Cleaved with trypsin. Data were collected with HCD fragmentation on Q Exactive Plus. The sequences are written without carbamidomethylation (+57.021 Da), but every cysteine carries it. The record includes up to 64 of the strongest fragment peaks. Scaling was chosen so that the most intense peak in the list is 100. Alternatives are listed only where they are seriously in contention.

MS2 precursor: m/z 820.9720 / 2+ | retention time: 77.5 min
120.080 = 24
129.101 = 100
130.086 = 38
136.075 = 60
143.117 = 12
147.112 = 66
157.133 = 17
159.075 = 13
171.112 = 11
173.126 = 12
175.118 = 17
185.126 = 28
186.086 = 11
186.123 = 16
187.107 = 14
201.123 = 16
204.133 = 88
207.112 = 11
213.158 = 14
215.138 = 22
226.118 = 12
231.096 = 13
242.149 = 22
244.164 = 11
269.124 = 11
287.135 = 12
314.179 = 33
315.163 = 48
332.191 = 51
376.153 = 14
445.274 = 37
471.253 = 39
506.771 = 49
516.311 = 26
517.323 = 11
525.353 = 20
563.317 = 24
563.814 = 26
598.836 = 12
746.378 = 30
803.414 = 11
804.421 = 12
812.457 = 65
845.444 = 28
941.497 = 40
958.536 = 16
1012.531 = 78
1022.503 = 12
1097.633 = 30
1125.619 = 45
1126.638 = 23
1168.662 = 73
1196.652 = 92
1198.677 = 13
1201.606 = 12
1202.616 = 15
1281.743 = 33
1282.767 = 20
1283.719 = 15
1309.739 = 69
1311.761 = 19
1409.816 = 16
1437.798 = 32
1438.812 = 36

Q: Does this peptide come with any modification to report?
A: No.

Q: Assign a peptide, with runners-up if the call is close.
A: RLAAIGTEEALALQGK
Posterior probability: 99%

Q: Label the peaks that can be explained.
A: y1-H2O at 129.101 | b12 at 1196.652 | y2 at 204.133 | b10 at 1012.531 | a12 at 1168.662 | b13 at 1309.739 | y1 at 147.112 | b8 at 812.457 | y3 at 332.191 | b10++ at 506.771 | y3-NH3 at 315.163 | b11 at 1125.619 | b9 at 941.497 | b9++ at 471.253 | y1-NH3 at 130.086 | y4 at 445.274 | b14 M+1 at 1438.812 | y3-H2O at 314.179 | a13 at 1281.743 | b14 at 1437.798 | int(LA) at 185.126 | y5 at 516.311 | b11++ M+1 at 563.814 | b11++ at 563.317 | int(LQ) at 242.149 | b5 at 525.353 | int(LA-CO) at 157.133 | y2-H2O at 186.123 | y2-NH3 at 187.107 | int(TE) at 231.096 | int(GT) at 159.075 | int(IG-CO) at 143.117 | b12++ at 598.836 | int(QG) at 186.086 | int(IG) at 171.112

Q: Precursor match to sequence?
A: The calculated m/z comes out at 820.9701, for an error of +2.3 ppm.

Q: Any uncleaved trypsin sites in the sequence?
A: 1, on the C-terminal side of R1.

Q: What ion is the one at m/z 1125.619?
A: m/z 1125.619 is identified as b11, representing the first 11 residues (RLAAIGTEEAL), charge 1+.

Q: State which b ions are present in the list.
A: b5, b8, b9, b10, b11, b12, b13 and b14.